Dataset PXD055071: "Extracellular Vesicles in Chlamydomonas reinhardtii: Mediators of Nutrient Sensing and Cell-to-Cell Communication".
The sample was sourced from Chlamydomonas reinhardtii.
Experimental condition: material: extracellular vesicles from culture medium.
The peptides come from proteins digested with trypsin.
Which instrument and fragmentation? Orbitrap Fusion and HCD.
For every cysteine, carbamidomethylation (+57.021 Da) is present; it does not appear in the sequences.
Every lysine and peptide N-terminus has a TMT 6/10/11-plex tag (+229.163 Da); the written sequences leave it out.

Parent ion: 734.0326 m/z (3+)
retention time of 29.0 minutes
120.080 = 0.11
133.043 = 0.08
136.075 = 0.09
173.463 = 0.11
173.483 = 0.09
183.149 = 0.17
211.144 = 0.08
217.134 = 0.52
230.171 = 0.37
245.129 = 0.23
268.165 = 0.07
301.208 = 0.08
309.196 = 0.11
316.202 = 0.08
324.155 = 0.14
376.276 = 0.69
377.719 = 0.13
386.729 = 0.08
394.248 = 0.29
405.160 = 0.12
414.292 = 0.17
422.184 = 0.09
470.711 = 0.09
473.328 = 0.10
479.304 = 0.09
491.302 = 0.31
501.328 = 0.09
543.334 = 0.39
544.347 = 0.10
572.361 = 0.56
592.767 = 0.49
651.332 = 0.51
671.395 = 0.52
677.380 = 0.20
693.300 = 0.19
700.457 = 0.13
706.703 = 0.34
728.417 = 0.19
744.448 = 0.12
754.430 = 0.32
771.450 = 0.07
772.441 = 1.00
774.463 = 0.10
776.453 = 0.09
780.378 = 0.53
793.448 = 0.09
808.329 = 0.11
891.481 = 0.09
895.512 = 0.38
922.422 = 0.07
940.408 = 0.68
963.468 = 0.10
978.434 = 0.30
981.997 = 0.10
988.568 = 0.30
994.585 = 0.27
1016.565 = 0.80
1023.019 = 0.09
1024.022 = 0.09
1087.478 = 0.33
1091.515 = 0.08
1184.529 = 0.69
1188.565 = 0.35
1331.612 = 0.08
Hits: {"ALEQTPFPFCECDK": 0.99}
PTMs: only the fixed ones; Calculated mass: 2199.0746 Da; Precursor error: +0.6 ppm; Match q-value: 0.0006; Protein match: Pherophorin domain-containing protein (CHLRE_12g506750v5, A0A2K3D2V8); Organism: Chlamydomonas reinhardtii; Precursor neutral mass: 2199.076 Da; Specificity: one end was not made by the enzyme; Order not shown by the fragments: P6-F7
Identified fragments:
mz,ion
120.080,imm. F
133.043,imm. C(cam)
217.134,internal PF-CO
230.171,cleaved tag
245.129,internal PF
301.208,b1
376.276,y1
405.160,internal PFC
414.292,b2
470.711,y5^2
491.302,y2
543.334,b3
592.767,y7^2
651.332,y3
671.395,b4
744.448,a5
754.430,b5-H2O
772.441,b5
780.378,y4
940.408,y5
988.568,a7
1016.565,b7
1087.478,y6
1184.529,y7